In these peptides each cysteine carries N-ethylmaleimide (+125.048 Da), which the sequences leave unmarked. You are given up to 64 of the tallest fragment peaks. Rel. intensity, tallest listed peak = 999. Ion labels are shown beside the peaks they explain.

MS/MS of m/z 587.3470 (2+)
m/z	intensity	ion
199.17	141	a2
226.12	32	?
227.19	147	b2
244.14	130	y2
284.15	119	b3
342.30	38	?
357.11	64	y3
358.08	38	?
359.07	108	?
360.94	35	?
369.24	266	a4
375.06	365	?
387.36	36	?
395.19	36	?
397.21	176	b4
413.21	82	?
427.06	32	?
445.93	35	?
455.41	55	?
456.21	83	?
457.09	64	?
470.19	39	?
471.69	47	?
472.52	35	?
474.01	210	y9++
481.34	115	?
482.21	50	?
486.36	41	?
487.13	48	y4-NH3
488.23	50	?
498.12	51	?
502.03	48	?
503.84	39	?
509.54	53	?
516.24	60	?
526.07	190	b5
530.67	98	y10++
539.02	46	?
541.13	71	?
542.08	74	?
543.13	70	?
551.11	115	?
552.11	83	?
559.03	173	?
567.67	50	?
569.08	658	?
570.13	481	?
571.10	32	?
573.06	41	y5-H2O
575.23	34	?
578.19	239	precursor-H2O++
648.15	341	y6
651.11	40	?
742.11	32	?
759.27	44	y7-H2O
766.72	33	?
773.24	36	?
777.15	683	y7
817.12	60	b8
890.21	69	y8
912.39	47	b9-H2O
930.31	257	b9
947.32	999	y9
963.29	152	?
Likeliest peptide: LLGIEGSFLPK (prob. 0.99)
Elemental formula: C56H92N12O15 | Monoisotopic mass: 1172.6805 Da | Precursor error: -0.9 ppm | Share of listed intensity explained: 53% | Measured neutral mass: 1172.679 Da | Residues whose order the peaks leave open: G6-F8, P10-K11

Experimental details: Proteins were subjected to digestion with trypsin. Instrument used: Orbitrap Fusion Lumos. Fragmentation used: CID. Low-resolution MS/MS; allow 0.5 m/z on fragment masses.